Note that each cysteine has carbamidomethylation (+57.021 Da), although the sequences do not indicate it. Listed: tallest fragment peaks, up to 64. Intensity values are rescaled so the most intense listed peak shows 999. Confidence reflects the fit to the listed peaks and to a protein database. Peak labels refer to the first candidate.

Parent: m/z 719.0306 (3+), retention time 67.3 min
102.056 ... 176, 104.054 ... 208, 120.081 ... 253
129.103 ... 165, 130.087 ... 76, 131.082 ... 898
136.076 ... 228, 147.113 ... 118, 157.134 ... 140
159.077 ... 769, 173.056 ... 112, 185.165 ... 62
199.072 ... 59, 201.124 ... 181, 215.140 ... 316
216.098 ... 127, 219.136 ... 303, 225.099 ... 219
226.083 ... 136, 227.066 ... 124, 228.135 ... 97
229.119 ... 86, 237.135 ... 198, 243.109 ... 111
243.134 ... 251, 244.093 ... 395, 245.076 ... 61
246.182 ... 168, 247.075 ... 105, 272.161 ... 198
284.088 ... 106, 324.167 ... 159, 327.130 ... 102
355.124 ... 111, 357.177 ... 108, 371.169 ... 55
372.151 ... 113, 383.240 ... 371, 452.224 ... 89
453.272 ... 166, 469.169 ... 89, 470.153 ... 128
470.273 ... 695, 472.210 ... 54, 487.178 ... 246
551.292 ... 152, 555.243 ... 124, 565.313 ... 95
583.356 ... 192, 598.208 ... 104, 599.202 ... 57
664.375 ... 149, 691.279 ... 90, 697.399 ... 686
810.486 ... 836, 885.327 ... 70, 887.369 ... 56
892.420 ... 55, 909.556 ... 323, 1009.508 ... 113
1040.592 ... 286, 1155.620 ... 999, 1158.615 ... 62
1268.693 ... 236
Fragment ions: y1 +K 147.11 | y2 +V 246.18 | y3 +H 383.24 | y4 +S 470.27 | y5 +I 583.36 | y6 +N 697.40 | y7 +I 810.49 | y8 +V 909.56 | y9 +M 1040.59 | y10 +D 1155.62 | y11 +I 1268.69 | b2 +SA 159.08 | b3 +L 272.16 | b9 887.37 | y1-H2O 129.10 | y1-NH3 130.09 | b6-H2O 555.24 | a2 131.08 | DG internal 173.06 | IS internal 201.12 | LE-CO internal 215.14 | NE-CO internal 216.10 | SH internal 225.10 | NE-H2O internal 226.08 | ED-H2O internal 227.07 | IN internal 228.14 | ID internal 229.12 | HV internal 237.14 | GAN internal 243.11 | LE internal 243.13 | NE internal 244.09 | ED internal 245.08 | DM internal 247.08 | SHV internal 324.17 | NEI internal 357.18 | GANE internal 372.15 | NISH internal 452.22 | Imm-E 102.06 | Imm-M 104.05
Peptide: SALEDGANEIDMVINISHVK (secure, 99%)
Modified residues: none
Monoisotopic mass: 2154.0627 Da
Error: +3.4 ppm
Bond coverage: 13 of 19
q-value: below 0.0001
Protein match: Deoxyribose-phosphate aldolase (deoC, A0AAE6IUU8)
Location: 81-100
Order not fixed by the main ion series: S1-A2, E4-E9

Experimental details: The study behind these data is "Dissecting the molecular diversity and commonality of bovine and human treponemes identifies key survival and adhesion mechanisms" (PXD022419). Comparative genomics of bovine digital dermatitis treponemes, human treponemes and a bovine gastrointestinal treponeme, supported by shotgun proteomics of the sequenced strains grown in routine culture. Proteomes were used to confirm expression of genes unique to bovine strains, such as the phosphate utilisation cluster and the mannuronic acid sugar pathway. Experimental condition: material: cell pellet. Peptides were generated by digestion with trypsin. The mass spectrometer used for acquisition was Q Exactive.